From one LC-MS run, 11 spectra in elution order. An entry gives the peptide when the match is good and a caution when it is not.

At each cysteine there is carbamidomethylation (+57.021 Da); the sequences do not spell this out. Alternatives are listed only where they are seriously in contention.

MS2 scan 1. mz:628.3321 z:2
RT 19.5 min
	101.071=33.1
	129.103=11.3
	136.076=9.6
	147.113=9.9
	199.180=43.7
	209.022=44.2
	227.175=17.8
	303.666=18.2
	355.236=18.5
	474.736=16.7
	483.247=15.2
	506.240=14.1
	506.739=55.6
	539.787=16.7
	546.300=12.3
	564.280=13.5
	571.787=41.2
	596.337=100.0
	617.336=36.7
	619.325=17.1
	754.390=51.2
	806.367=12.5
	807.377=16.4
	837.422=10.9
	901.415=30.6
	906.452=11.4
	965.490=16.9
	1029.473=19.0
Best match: ILQM(ox)HANERK
Confidence in the match: 0.99
Error: -0.5 ppm; Intensity explained: 65%; Backbone bonds with an ion: 7 of 9
Ion assignments: immonium Q = 101.07, y1-H2O = 129.10, y1 = 147.11, a2 = 199.18, b2 = 227.18, b3 = 355.24, y8-H2O 2+ = 506.24, y8-NH3 2+ = 506.74, y9-CH4SO 2+ = 539.79, y4 = 546.30, y9 2+ = 571.79, y5 = 617.34, parent-H2O 2+ = 619.33, y6 = 754.39, b7-NH3 = 807.38, y7 = 901.42, y8-CH4SO = 965.49, y8 = 1029.47

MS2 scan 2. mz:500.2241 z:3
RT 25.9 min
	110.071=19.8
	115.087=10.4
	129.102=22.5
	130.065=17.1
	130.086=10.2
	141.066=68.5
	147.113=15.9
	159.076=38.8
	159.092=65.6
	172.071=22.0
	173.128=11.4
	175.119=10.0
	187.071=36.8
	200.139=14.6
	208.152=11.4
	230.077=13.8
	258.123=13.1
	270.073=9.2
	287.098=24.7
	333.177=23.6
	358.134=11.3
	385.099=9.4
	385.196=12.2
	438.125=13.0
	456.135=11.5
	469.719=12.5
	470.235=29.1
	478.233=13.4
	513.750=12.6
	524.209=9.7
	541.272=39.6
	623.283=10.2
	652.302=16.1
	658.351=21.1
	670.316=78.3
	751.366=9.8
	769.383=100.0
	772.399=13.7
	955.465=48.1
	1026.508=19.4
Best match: ADNGDAWVEAHGEK
Confidence in the match: 0.99
Error: +1.4 ppm; Intensity explained: 76%; Backbone bonds with an ion: 10 of 13
Ion assignments: immonium H = 110.07, y1-H2O = 129.10, y1-NH3 = 130.09, y1 = 147.11, a2 = 159.08, immonium W = 159.09, internal-NG = 172.07, b2 = 187.07, internal-DN = 230.08, internal-AW = 258.12, internal-DNG = 287.10, y3 = 333.18, b4 = 358.13, y7 2+ = 385.20, b5-NH3 = 456.14, y8-NH3 2+ = 469.72, y4 = 470.24, y8 2+ = 478.23, y9 2+ = 513.75, y5 = 541.27, y6-H2O = 652.30, y6 = 670.32, y7-H2O = 751.37, y7 = 769.38, y8 = 955.47, y9 = 1026.51

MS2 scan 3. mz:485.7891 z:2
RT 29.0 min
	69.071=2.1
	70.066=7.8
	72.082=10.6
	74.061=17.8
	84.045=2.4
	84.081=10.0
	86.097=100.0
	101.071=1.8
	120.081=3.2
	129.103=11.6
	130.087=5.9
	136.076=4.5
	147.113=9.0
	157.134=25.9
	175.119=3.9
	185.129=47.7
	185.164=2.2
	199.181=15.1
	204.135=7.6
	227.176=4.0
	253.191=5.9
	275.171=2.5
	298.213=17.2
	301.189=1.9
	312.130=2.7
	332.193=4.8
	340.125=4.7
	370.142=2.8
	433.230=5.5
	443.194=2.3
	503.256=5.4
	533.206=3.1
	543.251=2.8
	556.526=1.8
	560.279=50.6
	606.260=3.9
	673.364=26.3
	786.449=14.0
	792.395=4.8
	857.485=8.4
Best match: LGLIGANGAGK
Confidence in the match: 0.80
Ion assignments: immonium K-NH3 = 84.08, immonium L/I = 86.10, y1-H2O = 129.10, y1-NH3 = 130.09, y1 = 147.11, y2 = 204.14, y3 = 275.17, y4 = 332.19, y10 = 857.49

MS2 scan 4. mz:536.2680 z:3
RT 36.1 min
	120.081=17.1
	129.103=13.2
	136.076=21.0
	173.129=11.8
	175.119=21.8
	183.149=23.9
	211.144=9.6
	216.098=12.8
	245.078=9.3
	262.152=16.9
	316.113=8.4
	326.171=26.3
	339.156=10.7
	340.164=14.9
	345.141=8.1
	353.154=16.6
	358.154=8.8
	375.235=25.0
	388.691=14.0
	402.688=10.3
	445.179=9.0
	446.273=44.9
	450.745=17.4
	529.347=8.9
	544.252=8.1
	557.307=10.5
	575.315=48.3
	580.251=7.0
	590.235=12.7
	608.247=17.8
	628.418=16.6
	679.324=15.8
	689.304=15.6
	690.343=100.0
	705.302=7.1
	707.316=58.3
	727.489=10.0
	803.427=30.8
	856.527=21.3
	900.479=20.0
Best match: YGHSYVPLDEALSR
Confidence in the match: 0.99
Error: +2.1 ppm; Intensity explained: 76%; Backbone bonds with an ion: 11 of 13
Ion assignments: immonium Y = 136.08, y1 = 175.12, internal-PL-CO = 183.15, internal-PL = 211.14, internal-DE = 245.08, y2 = 262.15, internal-DEA = 316.11, internal-PLD = 326.17, b3 = 358.15, y3 = 375.24, b7 2+ = 402.69, b4 = 445.18, y4 = 446.27, y8 2+ = 450.75, y5-H2O = 557.31, y5 = 575.32, a5 = 580.25, b5-H2O = 590.24, b5 = 608.25, a6 = 679.32, b6-H2O = 689.30, y6 = 690.34, b6 = 707.32, y7 = 803.43, y8 = 900.48

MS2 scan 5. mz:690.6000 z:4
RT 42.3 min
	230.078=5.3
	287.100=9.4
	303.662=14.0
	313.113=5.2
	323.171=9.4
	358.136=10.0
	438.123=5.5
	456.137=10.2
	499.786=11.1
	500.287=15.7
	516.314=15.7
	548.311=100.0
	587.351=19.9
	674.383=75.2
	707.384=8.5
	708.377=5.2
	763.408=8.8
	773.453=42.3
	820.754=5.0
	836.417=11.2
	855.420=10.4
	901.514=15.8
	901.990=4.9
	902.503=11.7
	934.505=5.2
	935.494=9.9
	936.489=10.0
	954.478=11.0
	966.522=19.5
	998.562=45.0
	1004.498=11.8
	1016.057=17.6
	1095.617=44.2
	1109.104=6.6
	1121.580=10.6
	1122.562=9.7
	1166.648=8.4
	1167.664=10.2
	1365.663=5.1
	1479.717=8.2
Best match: ADNGDAWVEAHGEKLAPPQVSAEVLR
Confidence in the match: 0.90
Error: +1.2 ppm; Intensity explained: 64%; Backbone bonds with an ion: 9 of 25
Ion assignments: internal-DN = 230.08, internal-DNG = 287.10, internal-PPQ = 323.17, b4 = 358.14, b5-NH3 = 456.14, y9 2+ = 499.79, y4 = 516.31, y10 2+ = 548.31, y5 = 587.35, y6 = 674.38, y7 = 773.45, y8 = 901.51, y9 = 998.56, y10 = 1095.62, y11 = 1166.65

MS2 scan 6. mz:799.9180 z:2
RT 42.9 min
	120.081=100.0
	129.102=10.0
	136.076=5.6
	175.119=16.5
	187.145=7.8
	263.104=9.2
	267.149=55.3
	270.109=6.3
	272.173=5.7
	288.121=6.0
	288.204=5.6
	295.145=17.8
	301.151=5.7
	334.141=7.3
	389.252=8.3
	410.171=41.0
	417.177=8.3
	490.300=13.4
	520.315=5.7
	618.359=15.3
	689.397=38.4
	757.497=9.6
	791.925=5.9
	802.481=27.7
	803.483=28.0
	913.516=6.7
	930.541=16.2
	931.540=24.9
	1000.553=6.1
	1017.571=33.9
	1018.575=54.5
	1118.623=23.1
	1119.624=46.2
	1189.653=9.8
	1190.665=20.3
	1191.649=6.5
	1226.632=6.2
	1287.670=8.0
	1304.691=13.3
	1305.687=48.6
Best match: FFDATSQLAQTTLR
Confidence in the match: 0.99
Error: +7.1 ppm; Intensity explained: 66%; Backbone bonds with an ion: 12 of 13
Ion assignments: immonium F = 120.08, y1 = 175.12, internal-FD = 263.10, a2 = 267.15, internal-DAT-H2O = 270.11, internal-DAT = 288.12, y2 = 288.20, b2 = 295.15, internal-AQT = 301.15, internal-FDA = 334.14, y3 = 389.25, b3 = 410.17, y4 = 490.30, y5 = 618.36, y6 = 689.40, y7 = 802.48, y7 isotope = 803.48, y8-NH3 = 913.52, y8 = 930.54, y9-NH3 = 1000.55, y9 = 1017.57, y10 = 1118.62, y11 = 1189.65, y12-NH3 = 1287.67, y12 = 1304.69

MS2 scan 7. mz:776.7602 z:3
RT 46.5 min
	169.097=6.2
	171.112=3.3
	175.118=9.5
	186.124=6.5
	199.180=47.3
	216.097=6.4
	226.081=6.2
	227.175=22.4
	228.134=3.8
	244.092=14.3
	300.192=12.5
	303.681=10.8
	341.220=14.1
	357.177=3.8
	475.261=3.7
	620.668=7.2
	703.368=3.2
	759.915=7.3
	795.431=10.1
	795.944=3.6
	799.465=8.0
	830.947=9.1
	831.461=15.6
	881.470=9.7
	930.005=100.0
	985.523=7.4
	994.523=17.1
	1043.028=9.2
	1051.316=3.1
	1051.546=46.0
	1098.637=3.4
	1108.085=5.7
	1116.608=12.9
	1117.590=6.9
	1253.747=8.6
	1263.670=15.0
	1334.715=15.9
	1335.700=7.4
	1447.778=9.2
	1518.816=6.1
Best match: IINEPTAAALAFGLDKVEKGDR
Confidence in the match: 0.99
Error: +4.4 ppm; Intensity explained: 85%; Backbone bonds with an ion: 15 of 21
Ion assignments: internal-GL = 171.11, y1 = 175.12, internal-KG = 186.12, a2 = 199.18, internal-NE-CO = 216.10, internal-NE-H2O = 226.08, b2 = 227.18, internal-IN = 228.13, internal-NE = 244.09, b3 = 341.22, internal-INE = 357.18, y4 = 475.26, y6 = 703.37, y14 2+ = 759.92, y15 2+ = 795.43, y16 2+ = 830.95, y7 = 831.46, b9 = 881.47, y18 2+ = 930.01, y19-H2O 2+ = 985.52, y19 2+ = 994.52, y20-NH3 2+ = 1043.03, y20 2+ = 1051.55, y21 2+ = 1108.09, y10 = 1116.61, y11 = 1263.67, y12 = 1334.72, y13 = 1447.78, y14 = 1518.82

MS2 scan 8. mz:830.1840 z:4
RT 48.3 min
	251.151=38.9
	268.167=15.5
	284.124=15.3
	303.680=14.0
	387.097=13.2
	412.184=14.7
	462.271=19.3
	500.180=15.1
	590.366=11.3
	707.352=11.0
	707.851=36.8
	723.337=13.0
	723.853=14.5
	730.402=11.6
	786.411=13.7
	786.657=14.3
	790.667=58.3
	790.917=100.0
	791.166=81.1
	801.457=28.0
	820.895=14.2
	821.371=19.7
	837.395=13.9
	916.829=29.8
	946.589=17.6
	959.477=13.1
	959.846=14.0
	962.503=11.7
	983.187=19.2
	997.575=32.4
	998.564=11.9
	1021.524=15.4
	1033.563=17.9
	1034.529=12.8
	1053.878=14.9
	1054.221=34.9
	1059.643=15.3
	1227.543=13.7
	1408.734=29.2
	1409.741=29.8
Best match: SAPDAQGLSYRDAGVDIDAGDALIDKIKPFAK
Confidence in the match: 0.90
Error: +3.9 ppm; Intensity explained: 50%; Backbone bonds with an ion: 9 of 31
Ion assignments: y4 = 462.27, y5 = 590.37, b8-NH3 = 723.34, y30 4+ = 790.67, y30 4+ isotope = 790.92, y30 4+ 2nd isotope = 791.17, y15 2+ = 801.46, y26 3+ = 916.83, y8 = 946.59, y28 3+ = 983.19, y29 3+ = 1021.52, y30 3+ = 1053.88, y30 3+ isotope = 1054.22, y9 = 1059.64

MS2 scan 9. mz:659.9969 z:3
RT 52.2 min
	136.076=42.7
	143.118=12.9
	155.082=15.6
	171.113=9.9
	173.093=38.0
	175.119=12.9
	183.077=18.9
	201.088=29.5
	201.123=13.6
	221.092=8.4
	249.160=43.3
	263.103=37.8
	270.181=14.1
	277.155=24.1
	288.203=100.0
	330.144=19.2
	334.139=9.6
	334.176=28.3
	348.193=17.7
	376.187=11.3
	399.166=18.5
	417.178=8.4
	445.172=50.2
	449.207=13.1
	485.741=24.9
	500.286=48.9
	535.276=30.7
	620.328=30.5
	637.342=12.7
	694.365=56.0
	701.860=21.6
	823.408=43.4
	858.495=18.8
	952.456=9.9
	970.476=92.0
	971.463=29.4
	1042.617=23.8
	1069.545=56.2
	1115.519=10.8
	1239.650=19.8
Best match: EAFDLYGIVFEGHPDLR
Confidence in the match: 0.99
Error: +2.9 ppm; Intensity explained: 85%; Backbone bonds with an ion: 11 of 16
Ion assignments: immonium Y = 136.08, internal-GI-CO = 143.12, internal-GI = 171.11, a2 = 173.09, y1 = 175.12, b2-H2O = 183.08, b2 = 201.09, internal-YG = 221.09, internal-LY-CO = 249.16, internal-FD = 263.10, internal-GIV = 270.18, internal-LY = 277.16, y2 = 288.20, b3-H2O = 330.14, internal-AFD = 334.14, internal-LYG = 334.18, internal-FDL = 376.19, b4-H2O = 445.17, internal-DLYG = 449.21, y8 2+ = 485.74, y4 = 500.29, y9 2+ = 535.28, y11 2+ = 620.33, y5 = 637.34, y6 = 694.37, y12 2+ = 701.86, y7 = 823.41, y8 = 970.48, y9 = 1069.55, y11 = 1239.65

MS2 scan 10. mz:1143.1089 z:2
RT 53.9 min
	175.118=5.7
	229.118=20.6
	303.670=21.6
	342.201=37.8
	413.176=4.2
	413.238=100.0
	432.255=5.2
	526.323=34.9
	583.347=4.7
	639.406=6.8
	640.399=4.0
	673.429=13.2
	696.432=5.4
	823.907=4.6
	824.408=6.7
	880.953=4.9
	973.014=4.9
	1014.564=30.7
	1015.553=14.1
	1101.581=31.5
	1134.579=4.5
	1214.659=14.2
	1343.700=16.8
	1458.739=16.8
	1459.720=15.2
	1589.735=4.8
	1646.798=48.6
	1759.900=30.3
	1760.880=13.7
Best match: DIIAILGMDELSPEDKLSVAR
Confidence in the match: 0.99
Error: +2.1 ppm; Intensity explained: 82%; Backbone bonds with an ion: 14 of 20
Ion assignments: y1 = 175.12, b2 = 229.12, b3 = 342.20, b4 = 413.24, y4 = 432.26, b5 = 526.32, b6 = 639.41, y6 = 673.43, b7 = 696.43, y15 2+ = 823.91, y15 2+ isotope = 824.41, y9 = 1014.56, y10 = 1101.58, parent-NH3 2+ = 1134.58, y11 = 1214.66, y12 = 1343.70, y13 = 1458.74, y15 = 1646.80, y16 = 1759.90

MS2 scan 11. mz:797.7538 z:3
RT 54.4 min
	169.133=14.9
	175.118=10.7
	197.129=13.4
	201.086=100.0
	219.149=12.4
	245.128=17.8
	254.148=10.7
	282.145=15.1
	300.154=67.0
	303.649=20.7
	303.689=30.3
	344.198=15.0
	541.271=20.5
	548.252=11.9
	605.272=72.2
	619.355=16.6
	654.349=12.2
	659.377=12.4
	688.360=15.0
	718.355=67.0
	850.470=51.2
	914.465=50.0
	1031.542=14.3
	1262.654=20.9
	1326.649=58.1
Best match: EAVFPFVKFPTVDPVLGPEM(ox)R
Confidence in the match: 0.90
Error: +2.1 ppm; Intensity explained: 82%; Backbone bonds with an ion: 8 of 20
Ion assignments: internal-PV-CO = 169.13, y1 = 175.12, internal-PV = 197.13, b2 = 201.09, internal-FP = 245.13, b3-H2O = 282.15, b3 = 300.15, internal-VFP = 344.20, y5-CH4SO = 541.27, y4 = 548.25, y5 = 605.27, internal-PFVKF = 619.36, y6-CH4SO = 654.35, y6 = 718.36, y8-CH4SO = 850.47, y8 = 914.47, y12 = 1326.65

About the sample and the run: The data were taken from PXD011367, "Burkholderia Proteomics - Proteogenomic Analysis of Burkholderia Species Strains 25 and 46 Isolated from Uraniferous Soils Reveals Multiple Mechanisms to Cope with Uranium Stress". The sample was obtained from Burkholderia sp. H5.7(2011). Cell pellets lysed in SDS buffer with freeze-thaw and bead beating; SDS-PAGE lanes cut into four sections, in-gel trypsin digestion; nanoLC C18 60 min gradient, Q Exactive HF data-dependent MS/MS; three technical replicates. Conditions of this sample: strain: SRS-46; genome: SAMN08567954; material: cells; treatment: uranyl nitrate; dose: 1000 µM uranium; time: 1 day; medium: 4 M medium with 0.04% yeast extract. For digestion, trypsin was used.